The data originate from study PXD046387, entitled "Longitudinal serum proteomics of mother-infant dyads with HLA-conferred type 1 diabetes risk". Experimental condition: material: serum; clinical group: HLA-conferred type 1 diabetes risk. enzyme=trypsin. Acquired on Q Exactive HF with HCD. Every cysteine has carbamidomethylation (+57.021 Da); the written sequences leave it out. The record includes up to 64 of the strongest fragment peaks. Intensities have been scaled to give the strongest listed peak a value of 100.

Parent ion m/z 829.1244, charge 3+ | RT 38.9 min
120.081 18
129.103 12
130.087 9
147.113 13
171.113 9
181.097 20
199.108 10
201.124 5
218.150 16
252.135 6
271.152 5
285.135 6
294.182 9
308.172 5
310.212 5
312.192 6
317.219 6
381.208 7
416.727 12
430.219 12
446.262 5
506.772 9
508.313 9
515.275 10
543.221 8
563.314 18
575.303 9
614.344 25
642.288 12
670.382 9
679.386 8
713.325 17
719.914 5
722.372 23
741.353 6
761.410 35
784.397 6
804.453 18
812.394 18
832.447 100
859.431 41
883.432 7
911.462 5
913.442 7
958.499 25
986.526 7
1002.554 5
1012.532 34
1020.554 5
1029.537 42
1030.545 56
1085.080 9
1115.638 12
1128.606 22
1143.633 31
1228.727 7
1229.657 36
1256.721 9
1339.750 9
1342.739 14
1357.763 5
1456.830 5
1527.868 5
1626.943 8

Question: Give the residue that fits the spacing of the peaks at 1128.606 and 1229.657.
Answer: A gap of 101.051 fits threonine (T), residue mass 101.048.

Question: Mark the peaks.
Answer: 147.11 y1 | 218.15 y2 | 317.22 y3 | 446.26 y4 | 575.30 y5 | 722.37 y6 | 859.43 y7 | 430.22 y7++ | 958.50 y8 | 1029.54 y9 | 1128.61 y10 | 1229.66 y11 | 1342.74 y12 | 271.15 b2 | 515.28 b4 | 614.34 b5 | 761.41 b6 | 381.21 b6++ | 832.45 b7 | 416.73 b7++ | 1030.55 b9 | 1143.63 b10 | 1256.72 b11 | 1357.76 b12 | 679.39 b12++ | 1456.83 b13 | 1527.87 b14 | 1626.94 b15 | 1020.55 b18++ | 1085.08 b19++ | 129.10 y1-H2O | 130.09 y1-NH3 | 201.12 y2-NH3 | 1012.53 b9-H2O | 506.77 b9-H2O++ | 563.31 b10-H2O++ | 1339.75 b12-H2O | 670.38 b12-H2O++ | 719.91 b13-H2O++ | 804.45 a7 | 1002.55 a9 | 1115.64 a10 | 1228.73 a11 | 171.11 int(VA) | 181.10 int(PT-H2O) | 199.11 int(PT) | 285.14 int(HF) | 294.18 int(PTL-H2O) | 308.17 int(AVH) | 312.19 int(PTL) | 543.22 int(HFEE) | 120.08 Imm-F

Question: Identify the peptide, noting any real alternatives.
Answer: RNPFVFAPTLLTVAVHFEEVAK (0.99)

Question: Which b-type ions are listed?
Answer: b2, b4, b5, b6, b7, b9, b10, b11, b12, b13, b14, b15, b18 and b19.